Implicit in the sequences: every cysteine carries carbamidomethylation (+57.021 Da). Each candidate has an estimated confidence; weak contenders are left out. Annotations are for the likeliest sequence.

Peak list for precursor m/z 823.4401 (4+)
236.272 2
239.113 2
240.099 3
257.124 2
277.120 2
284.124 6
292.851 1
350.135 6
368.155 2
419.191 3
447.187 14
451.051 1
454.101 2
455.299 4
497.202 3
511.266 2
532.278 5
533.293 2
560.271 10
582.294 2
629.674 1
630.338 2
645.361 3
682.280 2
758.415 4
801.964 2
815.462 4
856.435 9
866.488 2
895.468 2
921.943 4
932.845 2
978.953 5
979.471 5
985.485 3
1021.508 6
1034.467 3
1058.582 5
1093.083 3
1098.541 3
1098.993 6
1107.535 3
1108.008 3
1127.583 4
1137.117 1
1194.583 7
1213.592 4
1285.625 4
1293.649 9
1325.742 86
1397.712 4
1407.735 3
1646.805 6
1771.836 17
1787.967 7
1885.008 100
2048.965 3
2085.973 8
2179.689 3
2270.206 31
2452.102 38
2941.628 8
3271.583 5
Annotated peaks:
mz,ion
277.120,int(EF)
284.124,int(PGE)
350.135,b3
447.187,int(PGEY)
497.202,b4
560.271,b10-18^2
645.361,y5
815.462,y7
1058.582,y9
1194.583,b11
1293.649,b12
1325.742,y12
1787.967,y16
1885.008,y17
2941.628,y27
Possible sequences:
1. GYEFINDIKGGVIPGEYIPAVDKGIQEQLK 90%
PTMs: none
Molecular formula: C151H236N36O46
Precursor error: +2.4 ppm
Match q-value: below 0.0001
Order taken from the database: G1-E3, I5-G11, G15-I18, P19-V21, D22-K23, G24-I25, Q26-K30
Probably co-isolated: QQQENAGDMALADLEGFYRDAK (3+), giving b2 257.124, y7 856.435, y10 1213.592, y12 1397.712, y16 1771.836

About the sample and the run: Derived from Salmonella enterica subsp. enterica serovar Typhimurium str. 14028S. The study examines how Salmonella Typhimurium adapts its proteome to growth outside the host, combining nutrient-rich (LB) or minimal (PCN) medium with growth temperatures from 8 °C to 37 °C. Whole-cell lysates of wild-type cultures at late-log phase were analysed by label-free quantification, with three biological replicates per condition. Each lower temperature was compared with 37 °C in the same medium. Sample conditions: strain: 14028s (NCTC 12023); genotype: wild type; material: whole cell lysate; treatment: growth temperature 20 °C; medium: LB medium. Digestion of the proteins employed trypsin. Acquisition was done on Q Exactive.